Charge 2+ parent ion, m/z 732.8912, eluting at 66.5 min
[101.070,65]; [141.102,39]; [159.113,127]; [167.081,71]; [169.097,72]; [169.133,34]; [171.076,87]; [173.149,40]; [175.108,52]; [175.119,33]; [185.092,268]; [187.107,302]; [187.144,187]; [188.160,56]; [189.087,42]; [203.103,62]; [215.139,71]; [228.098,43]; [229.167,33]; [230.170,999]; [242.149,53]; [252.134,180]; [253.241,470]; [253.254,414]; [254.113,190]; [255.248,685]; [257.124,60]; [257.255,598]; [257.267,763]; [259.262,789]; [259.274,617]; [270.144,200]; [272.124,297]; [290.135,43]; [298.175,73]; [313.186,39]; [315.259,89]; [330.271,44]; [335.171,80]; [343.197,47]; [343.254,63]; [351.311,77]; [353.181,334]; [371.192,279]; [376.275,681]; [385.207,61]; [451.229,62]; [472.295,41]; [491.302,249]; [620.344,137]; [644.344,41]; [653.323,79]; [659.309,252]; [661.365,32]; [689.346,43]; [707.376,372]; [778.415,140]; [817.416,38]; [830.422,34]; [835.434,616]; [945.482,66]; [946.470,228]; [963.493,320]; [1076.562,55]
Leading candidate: VSTTIQGASEDK[TMT6plex]
Chance of being right: 0.99
Competing matches: -
Modifications: a TMT 6/10/11-plex tag on K12
Mass error: +0.5 ppm
Bonds covered: 8 of 11
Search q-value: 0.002
Precursor neutral mass: 1463.768 Da
Peak assignments:
101.07,immonium Q
159.11,a2
169.10,b2-H2O
187.11,b2
230.17,intact tag
257.12,QGA internal
270.14,b3-H2O
272.12,STT-H2O internal
290.14,STT internal
343.20,TIQ internal
371.19,b4-H2O
376.28,y1
491.30,y2
620.34,y3
707.38,y4
778.42,y5
817.42,y6-H2O
835.43,y6
945.48,y7-H2O
946.47,y7-NH3
963.49,y7

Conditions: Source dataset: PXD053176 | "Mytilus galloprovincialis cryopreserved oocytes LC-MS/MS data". The sample is from Mytilus galloprovincialis. Conditions of this sample: material: oocytes; multiplexed conditions: seawater control, DMSO 1.5 M, ethylene glycol 1.5 M, each cryoprotectant with flash freezing or monitored slow freezing; fraction: 1. Digestion: trypsin. The mass spectrometer used for acquisition was LTQ Orbitrap Elite.